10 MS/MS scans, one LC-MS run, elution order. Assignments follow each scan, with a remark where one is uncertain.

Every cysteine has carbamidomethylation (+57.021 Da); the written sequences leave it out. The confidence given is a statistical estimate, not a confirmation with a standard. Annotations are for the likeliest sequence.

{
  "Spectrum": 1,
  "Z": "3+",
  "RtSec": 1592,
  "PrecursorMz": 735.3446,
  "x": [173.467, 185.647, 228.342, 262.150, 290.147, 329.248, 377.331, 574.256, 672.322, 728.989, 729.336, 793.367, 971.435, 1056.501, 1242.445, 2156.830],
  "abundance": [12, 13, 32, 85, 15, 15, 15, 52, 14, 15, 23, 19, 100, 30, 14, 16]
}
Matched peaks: 262.150 y2, 574.256 y12++, 729.336 p-NH3+++, 793.367 b15++, 971.435 b19++, 1056.501 b9
Candidate sequences:
* MELERPGKDGGSRGDSPGDSR as its M+1 isotope	about even
Precursor neutral mass: 2203.012 Da (M+1 peak)

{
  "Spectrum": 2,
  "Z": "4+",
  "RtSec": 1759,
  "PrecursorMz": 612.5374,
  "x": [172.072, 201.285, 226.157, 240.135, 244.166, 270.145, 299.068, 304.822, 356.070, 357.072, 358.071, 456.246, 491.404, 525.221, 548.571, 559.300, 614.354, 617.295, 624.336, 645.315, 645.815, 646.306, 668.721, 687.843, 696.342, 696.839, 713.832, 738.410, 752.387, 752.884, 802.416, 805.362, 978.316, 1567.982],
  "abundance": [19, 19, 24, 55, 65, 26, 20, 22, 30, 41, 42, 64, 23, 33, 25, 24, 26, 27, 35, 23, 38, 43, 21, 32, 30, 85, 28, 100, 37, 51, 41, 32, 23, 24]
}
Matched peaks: 226.157 y2-H2O, 240.135 b2-H2O, 244.166 y2, 270.145 int TPA, 456.246 b4, 617.295 y12++, 624.336 b6, 645.815 y13++, 696.342 y14++, 738.410 y7
Candidate sequences:
* KEPTPATNGCTGDAN[+0.9840]GHPQAPTPK	about even
* KEPTPATN[+0.9840]GCTGDANGHPQAPTPK	less likely
Positional isomers that this scan does not fully resolve.
Precursor neutral mass: 2446.120 Da

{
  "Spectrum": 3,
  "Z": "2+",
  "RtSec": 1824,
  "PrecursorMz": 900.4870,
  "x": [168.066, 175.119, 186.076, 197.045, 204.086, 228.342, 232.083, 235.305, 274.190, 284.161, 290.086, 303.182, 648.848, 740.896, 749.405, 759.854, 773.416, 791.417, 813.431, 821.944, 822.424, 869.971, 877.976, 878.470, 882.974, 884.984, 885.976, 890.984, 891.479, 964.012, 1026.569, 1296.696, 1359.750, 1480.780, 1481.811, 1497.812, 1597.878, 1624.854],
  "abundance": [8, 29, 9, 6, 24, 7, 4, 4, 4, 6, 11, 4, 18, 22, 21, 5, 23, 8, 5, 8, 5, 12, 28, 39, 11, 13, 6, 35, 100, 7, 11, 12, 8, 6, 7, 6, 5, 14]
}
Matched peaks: 175.119 y1, 284.161 b3-H2O, 303.182 y2, 648.848 y11-NH3++, 740.896 y13-NH3++, 749.405 y13++, 773.416 y6, 791.417 y14-NH3++, 890.984 p-H2O++, 891.479 p-NH3++, 1026.569 b10, 1296.696 y11-NH3, 1359.750 b13, 1480.780 y13-NH3, 1497.812 y13, 1624.854 b15
Candidate sequences:
* LSTPSPSSIRPVHHQR as its M+1 isotope	highly likely
Modified residues: none | Explained intensity: 59% | Precursor neutral mass: 1798.959 Da (M+1 peak)

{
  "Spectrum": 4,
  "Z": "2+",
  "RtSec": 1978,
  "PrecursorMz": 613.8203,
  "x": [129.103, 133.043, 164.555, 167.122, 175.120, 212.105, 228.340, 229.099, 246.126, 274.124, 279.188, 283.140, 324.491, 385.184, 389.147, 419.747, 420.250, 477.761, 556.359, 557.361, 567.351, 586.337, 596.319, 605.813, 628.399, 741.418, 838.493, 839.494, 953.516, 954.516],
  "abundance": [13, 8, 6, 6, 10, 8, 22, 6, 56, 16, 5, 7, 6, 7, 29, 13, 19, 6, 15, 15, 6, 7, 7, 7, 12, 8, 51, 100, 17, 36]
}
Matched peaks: 133.043 a1, 175.120 y1, 212.105 int PN, 246.126 a2, 274.124 b2, 283.140 int PNA, 389.147 b3, 419.747 y8++, 556.359 y5, 838.493 y8, 953.516 y9
Candidate sequences:
* CLDPNAPGVKR	more likely than not
Precursor neutral mass: 1225.626 Da

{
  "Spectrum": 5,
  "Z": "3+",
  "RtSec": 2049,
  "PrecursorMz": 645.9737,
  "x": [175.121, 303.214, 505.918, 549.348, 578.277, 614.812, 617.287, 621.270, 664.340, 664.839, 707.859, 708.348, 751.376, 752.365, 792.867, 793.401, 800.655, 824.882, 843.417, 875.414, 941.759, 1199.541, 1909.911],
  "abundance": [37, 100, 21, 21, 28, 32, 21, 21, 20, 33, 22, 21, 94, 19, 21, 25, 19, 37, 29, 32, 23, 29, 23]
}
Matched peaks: 175.121 y1, 303.214 y2, 614.812 y10++, 664.340 y11++, 664.839 y11++ iso1, 707.859 y12++, 751.376 y13++, 824.882 y14++, 843.417 y15-CH4SO++, 875.414 y15++
Candidate sequences:
* ANTM[+15.9949]SSVYAESFRGDKR as its M+1 isotope	almost certain
Modified residues: oxidation on M4 | Explained intensity: 60% | Protein: Integrin alpha-IIb (Itga2b, Q9QUM0) | Protein positions: 179-195 | Precursor neutral mass: 1934.899 Da (M+1 peak)

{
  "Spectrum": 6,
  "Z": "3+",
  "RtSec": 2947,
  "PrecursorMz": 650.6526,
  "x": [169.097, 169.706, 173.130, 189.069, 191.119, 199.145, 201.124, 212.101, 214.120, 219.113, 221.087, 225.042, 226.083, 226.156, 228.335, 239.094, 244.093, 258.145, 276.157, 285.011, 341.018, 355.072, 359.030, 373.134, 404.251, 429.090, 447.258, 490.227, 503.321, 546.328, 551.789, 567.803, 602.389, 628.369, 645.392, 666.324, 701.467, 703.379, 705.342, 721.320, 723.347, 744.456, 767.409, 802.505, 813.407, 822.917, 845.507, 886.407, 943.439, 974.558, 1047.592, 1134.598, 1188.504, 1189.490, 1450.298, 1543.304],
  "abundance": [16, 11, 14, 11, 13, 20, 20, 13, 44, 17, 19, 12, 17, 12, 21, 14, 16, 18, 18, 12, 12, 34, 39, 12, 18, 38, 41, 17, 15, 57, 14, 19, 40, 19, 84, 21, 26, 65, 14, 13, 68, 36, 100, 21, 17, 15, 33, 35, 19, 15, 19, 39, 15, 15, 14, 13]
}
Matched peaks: 214.120 b3, 258.145 y2-H2O, 276.157 y2, 373.134 int EDQ, 447.258 y3, 490.227 b5, 546.328 y4, 628.369 y5-NH3, 645.392 y5, 744.456 y6, 845.507 y7, 974.558 y8
Candidate sequences:
* AAAFEDQENETVVVK[+43.0058]EK	highly likely
Modified residues: carbamylation on K15 | Explained intensity: 28% | Protein: Talin-1 (Tln1, P26039) | Protein positions: 2477-2493 | Precursor neutral mass: 1948.936 Da

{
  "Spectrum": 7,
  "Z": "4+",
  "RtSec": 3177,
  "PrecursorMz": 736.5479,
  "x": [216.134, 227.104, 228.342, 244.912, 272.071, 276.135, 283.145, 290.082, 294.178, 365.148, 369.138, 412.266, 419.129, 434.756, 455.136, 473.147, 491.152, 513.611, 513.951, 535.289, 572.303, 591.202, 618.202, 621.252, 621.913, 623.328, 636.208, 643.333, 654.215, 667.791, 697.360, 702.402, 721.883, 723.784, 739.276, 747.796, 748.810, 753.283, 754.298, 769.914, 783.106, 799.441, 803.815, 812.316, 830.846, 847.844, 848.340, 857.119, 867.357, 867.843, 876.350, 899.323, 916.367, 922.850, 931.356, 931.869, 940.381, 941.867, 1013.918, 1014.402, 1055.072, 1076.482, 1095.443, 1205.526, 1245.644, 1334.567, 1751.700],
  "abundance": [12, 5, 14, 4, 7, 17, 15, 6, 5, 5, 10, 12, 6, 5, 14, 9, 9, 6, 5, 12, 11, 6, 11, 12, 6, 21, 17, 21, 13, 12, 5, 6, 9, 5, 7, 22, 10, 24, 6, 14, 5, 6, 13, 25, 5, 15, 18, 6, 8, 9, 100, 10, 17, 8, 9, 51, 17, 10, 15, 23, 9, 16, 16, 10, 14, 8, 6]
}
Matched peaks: 272.071 b2-H2O, 276.135 int FQ, 290.082 b2, 365.148 int NSY, 412.266 y3, 473.147 b4-H2O, 491.152 b4, 572.303 y4, 636.208 b5-H2O, 643.333 y5, 654.215 b5, 667.791 y10++, 739.276 y11-NH3++, 747.796 y11++, 753.283 b6, 803.815 y12-NH3++, 812.316 y12++, 847.844 y13++, 848.340 y13++ iso1, 867.357 y14-H2O++, 867.843 y14-NH3++, 876.350 y14++, 899.323 b7-NH3, 916.367 b7, 931.869 y15-NH3++, 940.381 y15++, 1013.918 y16++, 1076.482 y8, 1095.443 y17++, 1205.526 y9, 1334.567 y10, 1751.700 y14
Candidate sequences:
* ECNSYVYFQGAECEECCLACHKK as its M+1 isotope	almost certain
Modified residues: only the fixed ones | Explained intensity: 63% | Protein: Rho GTPase-activating protein 45 (Arhgap45, Q3TBD2) | Protein positions: 713-735 | Precursor neutral mass: 2942.162 Da (M+1 peak)

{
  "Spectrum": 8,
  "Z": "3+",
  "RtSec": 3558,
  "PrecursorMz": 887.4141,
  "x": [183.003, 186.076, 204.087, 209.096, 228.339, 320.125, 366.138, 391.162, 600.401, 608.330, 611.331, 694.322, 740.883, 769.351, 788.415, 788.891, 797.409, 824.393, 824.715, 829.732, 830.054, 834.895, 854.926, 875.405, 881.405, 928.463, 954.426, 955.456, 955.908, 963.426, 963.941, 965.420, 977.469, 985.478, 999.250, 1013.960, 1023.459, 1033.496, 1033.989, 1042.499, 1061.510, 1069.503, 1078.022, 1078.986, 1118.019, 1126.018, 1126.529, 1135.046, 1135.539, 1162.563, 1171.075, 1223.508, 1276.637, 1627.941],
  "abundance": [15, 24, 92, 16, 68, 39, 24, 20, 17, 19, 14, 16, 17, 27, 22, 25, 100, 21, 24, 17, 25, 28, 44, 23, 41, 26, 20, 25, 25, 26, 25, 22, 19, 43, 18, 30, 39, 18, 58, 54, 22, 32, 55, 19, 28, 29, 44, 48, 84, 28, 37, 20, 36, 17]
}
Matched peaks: 320.125 b3, 391.162 b4, 600.401 y4, 608.330 y10++, 788.415 y13-H2O++, 788.891 y13-NH3++, 797.409 y13++, 829.732 y21+++, 854.926 y14++, 881.405 p-NH3+++, 928.463 y15++, 985.478 y16++, 1033.496 y17-H2O++, 1033.989 y17-NH3++, 1042.499 y17++, 1069.503 y18-NH3++, 1078.022 y18++, 1126.018 y19-H2O++, 1126.529 y19-NH3++, 1135.046 y19++, 1135.539 y19++ iso1
Candidate sequences:
* GDFANANNFDNTYGQVSEDLRRR as its M+1 isotope	highly likely
Modified residues: none | Explained intensity: 48% | Protein: Fibrinogen alpha chain (Fga, E9PV24) | Protein positions: 116-138 | Precursor neutral mass: 2659.220 Da (M+1 peak)

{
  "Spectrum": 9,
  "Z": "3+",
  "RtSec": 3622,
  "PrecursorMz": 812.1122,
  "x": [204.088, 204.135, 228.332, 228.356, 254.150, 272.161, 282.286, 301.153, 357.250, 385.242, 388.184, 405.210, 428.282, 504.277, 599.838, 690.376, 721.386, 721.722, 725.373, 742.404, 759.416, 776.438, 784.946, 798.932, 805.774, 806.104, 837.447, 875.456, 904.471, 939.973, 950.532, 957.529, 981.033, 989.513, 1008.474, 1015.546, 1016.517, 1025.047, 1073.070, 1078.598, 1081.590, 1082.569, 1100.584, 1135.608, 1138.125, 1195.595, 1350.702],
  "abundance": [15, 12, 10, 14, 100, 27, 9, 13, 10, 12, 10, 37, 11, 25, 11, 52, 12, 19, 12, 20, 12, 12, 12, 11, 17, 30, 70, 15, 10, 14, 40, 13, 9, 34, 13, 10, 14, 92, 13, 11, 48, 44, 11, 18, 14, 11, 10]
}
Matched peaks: 204.135 y2, 254.150 b3-H2O, 272.161 b3, 301.153 y3-NH3, 357.250 a4, 385.242 b4, 388.184 y4-NH3, 405.210 y4, 504.277 y5, 690.376 y7, 721.386 y20+++, 721.722 y20+++ iso1, 742.404 b14++, 798.932 b15++, 805.774 p-H2O+++, 806.104 p-NH3+++, 837.447 y8, 875.456 y16++, 939.973 y17++, 950.532 y9, 989.513 y18++, 1016.517 y19-NH3++, 1025.047 y19++, 1073.070 y20-NH3++, 1078.598 y10, 1081.590 y20++, 1135.608 y11, 1138.125 y21++, 1350.702 y13
Candidate sequences:
* GTLLAVERKDNTGQIFSVVSNGK as its M+1 isotope	almost certain
Modified residues: none | Explained intensity: 77% | Protein: Thrombospondin-1 (Thbs1, P35441) | Protein positions: 102-124 | Precursor neutral mass: 2433.315 Da (M+1 peak)

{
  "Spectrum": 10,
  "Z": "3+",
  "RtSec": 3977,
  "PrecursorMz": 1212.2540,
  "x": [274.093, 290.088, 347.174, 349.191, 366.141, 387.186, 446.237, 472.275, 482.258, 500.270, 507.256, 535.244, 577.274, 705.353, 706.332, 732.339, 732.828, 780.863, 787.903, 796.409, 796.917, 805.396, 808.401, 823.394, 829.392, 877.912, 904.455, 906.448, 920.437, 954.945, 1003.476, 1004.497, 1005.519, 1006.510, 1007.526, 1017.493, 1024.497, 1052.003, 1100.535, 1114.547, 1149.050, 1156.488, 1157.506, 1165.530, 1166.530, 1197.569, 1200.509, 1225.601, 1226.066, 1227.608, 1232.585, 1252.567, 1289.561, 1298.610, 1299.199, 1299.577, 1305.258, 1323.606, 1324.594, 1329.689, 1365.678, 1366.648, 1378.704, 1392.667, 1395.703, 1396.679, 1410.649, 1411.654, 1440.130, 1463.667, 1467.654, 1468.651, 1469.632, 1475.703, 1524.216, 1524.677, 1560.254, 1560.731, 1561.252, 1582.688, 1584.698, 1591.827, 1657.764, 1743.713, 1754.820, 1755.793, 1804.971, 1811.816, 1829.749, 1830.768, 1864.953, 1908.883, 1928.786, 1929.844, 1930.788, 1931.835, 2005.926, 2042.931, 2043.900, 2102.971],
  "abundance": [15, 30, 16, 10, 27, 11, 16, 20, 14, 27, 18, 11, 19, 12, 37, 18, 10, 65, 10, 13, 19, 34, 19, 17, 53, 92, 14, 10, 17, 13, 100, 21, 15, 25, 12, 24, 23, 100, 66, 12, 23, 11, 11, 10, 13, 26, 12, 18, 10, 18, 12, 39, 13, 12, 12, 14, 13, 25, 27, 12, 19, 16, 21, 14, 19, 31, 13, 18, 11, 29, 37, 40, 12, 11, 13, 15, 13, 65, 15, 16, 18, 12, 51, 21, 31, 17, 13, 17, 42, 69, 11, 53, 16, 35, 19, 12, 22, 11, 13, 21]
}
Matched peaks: 347.174 b3, 446.237 int FLQG, 577.274 y4, 706.332 y5, 787.903 b15-NH3++, 796.409 b15++, 796.917 b15++ iso1, 805.396 y6, 904.455 y7, 1005.519 y8, 1007.526 b10-NH3, 1017.493 b19-NH3++, 1165.530 y9, 1166.530 y9 iso1, 1225.601 b24-H2O++, 1226.066 b24-NH3++, 1252.567 y10, 1323.606 y11, 1324.594 y24-H2O++, 1395.703 b13, 1410.649 y12, 1411.654 y12 iso1, 1467.654 y13, 1468.651 y13 iso1, 1475.703 b14-NH3, 1582.688 y14, 1591.827 b15, 1829.749 y16, 1928.786 y17
Candidate sequences:
* QAFLQGPKPGQQDPVLVSCDGSASCTVVECELR as its M+2 isotope	highly likely
Modified residues: only the fixed ones | Explained intensity: 25% | Protein: Integrin alpha-IIb (Itga2b, Q9QUM0) | Protein positions: 887-919 | Precursor neutral mass: 3633.740 Da (M+2 peak)

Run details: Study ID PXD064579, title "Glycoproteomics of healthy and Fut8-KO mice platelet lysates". Taxonomy: Mus musculus. Sample details: material: platelet lysate; extract: HILIC glycopeptide enrichment of tryptic peptides. Proteolysis was carried out with trypsin. Precursors were fragmented using HCD; instrument: Orbitrap Exploris 480.